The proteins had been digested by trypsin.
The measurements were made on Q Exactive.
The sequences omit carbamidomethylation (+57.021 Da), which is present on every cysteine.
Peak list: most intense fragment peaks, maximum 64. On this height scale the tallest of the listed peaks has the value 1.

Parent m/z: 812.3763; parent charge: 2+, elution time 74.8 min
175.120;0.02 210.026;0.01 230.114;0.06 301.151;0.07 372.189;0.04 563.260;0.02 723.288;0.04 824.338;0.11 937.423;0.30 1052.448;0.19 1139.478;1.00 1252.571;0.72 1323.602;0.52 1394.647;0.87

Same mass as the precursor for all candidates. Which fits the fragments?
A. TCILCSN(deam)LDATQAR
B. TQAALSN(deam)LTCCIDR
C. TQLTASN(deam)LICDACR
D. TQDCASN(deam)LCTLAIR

Candidate B. b and y ions matched: 1 for A, 13 for B, 3 for C and 3 for D.

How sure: 0.99
Explained peaks:
175.12 → y1
230.11 → b2
301.15 → b3
372.19 → b4
563.26 → y4
723.29 → y5
824.34 → y6
937.42 → y7
1052.45 → y8
1139.48 → y9
1252.57 → y10
1323.60 → y11
1394.65 → y12